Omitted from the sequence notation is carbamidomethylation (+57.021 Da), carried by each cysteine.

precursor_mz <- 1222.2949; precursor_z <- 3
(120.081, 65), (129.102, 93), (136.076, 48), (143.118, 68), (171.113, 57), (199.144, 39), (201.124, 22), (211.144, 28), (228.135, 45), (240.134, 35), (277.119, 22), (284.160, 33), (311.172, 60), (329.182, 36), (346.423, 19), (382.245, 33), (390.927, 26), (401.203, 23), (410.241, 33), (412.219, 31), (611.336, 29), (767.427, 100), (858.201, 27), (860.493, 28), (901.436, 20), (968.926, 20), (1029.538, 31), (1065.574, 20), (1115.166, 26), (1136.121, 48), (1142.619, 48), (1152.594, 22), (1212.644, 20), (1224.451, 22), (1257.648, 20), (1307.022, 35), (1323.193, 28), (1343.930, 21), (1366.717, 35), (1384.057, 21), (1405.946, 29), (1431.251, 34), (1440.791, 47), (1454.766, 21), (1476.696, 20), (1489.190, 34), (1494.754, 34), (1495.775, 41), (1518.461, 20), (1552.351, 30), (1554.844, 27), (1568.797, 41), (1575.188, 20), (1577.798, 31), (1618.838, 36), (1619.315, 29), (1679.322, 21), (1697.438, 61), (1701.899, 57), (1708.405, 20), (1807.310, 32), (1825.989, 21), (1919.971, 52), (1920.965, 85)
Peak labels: y5+ at 611.336; y6+ +R at 767.427; y8+ +FD at 1029.538; y9+ +L at 1142.619; y12+ +GQL at 1440.791; y13+ +N at 1554.844; y14+ +F at 1701.899; y16+ +SM at 1919.971; y26++ at 1494.754; y28++ +TF at 1618.838; b2+ +GI at 171.113; b3+ +G at 228.135; b4+ +T at 329.182; y1-H2O+ at 129.102; y11-NH3+ at 1366.717; y22-NH3++ at 1257.648; b4-H2O+ at 311.172; b5-H2O+ at 410.241; a2+ at 143.118; int. SIEA at 401.203; imm F at 120.081; y16+ 13C at 1920.965
Candidates, best first:
- GIGTVTFEQSIEAVQAISMFNGQLLFDRPMHVK via the M+1 peak (55%)
- GIGTVTFEQSIEAVQ(+0.98)AISMFNGQLLFDRPMHVK (25%)
- GIGTVTFEQSIEAVQAISMFN(+0.98)GQLLFDRPMHVK (10%)
From protein: Heterogeneous nuclear ribonucleoprotein M (HNRNPM, P52272)
Location: 245-277
Taxon: Homo sapiens
Measured neutral mass: 3663.863 Da (M+1 peak)

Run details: Derived from Homo sapiens. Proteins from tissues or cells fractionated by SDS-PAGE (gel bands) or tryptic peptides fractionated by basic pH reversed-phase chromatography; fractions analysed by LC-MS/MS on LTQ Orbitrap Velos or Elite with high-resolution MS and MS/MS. Conditions of this sample: clinical group: histologically normal; time: fetal; material: ovary; extract: basic reversed-phase peptide fractionation; method: basic reversed-phase fractionation, LTQ Orbitrap Elite; fraction: 05. Proteolysis was carried out with trypsin. For these spectra the fragmentation method was HCD.